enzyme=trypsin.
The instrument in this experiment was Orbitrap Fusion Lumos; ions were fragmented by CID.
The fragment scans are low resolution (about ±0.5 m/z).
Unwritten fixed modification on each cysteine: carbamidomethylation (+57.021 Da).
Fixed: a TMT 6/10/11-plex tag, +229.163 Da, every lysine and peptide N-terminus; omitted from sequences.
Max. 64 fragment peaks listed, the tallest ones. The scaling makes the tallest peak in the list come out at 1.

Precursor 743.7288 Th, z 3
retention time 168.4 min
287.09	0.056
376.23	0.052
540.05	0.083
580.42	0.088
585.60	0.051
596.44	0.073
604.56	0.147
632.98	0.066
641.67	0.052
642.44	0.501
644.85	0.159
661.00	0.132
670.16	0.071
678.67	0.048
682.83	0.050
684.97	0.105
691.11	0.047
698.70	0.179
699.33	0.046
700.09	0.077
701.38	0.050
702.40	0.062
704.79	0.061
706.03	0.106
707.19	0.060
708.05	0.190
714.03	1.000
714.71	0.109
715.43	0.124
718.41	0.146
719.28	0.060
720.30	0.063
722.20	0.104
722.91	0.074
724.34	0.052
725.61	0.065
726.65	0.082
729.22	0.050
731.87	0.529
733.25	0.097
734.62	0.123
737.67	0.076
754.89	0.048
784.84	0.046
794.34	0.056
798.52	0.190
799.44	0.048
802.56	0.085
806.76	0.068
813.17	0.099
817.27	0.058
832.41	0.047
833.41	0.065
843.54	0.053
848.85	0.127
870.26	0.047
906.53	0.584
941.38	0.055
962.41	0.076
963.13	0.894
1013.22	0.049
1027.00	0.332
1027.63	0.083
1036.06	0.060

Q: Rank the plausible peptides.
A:
1. KLSGTTLEFCTDIQSA - 99%

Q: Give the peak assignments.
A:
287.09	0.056 [y3-H2O+]
376.23	0.052 [none]
540.05	0.083 [none]
580.42	0.088 [b7++]
585.60	0.051 [none]
596.44	0.073 [none]
604.56	0.147 [none]
632.98	0.066 [none]
641.67	0.052 [none]
642.44	0.501 [none]
644.85	0.159 [b8++]
661.00	0.132 [none]
670.16	0.071 [none]
678.67	0.048 [none]
682.83	0.050 [none]
684.97	0.105 [none]
691.11	0.047 [none]
698.70	0.179 [none]
699.33	0.046 [none]
700.09	0.077 [none]
701.38	0.050 [none]
702.40	0.062 [none]
704.79	0.061 [none]
706.03	0.106 [none]
707.19	0.060 [none]
708.05	0.190 [none]
714.03	1.000 [none]
714.71	0.109 [none]
715.43	0.124 [none]
718.41	0.146 [b9++]
719.28	0.060 [none]
720.30	0.063 [none]
722.20	0.104 [none]
722.91	0.074 [none]
724.34	0.052 [none]
725.61	0.065 [none]
726.65	0.082 [none]
729.22	0.050 [none]
731.87	0.529 [none]
733.25	0.097 [none]
734.62	0.123 [none]
737.67	0.076 [none]
754.89	0.048 [none]
784.84	0.046 [none]
794.34	0.056 [y7+]
798.52	0.190 [b10++]
799.44	0.048 [none]
802.56	0.085 [none]
806.76	0.068 [none]
813.17	0.099 [none]
817.27	0.058 [none]
832.41	0.047 [none]
833.41	0.065 [none]
843.54	0.053 [none]
848.85	0.127 [b11++]
870.26	0.047 [none]
906.53	0.584 [b12++]
941.38	0.055 [y8+]
962.41	0.076 [none]
963.13	0.894 [b13++]
1013.22	0.049 [none]
1027.00	0.332 [b14++]
1027.63	0.083 [none]
1036.06	0.060 [none]

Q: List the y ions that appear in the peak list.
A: y7 and y8.

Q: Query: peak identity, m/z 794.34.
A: That peak, m/z 794.34, is y7+: the last 7 residues (CTDIQSA), charge 1+.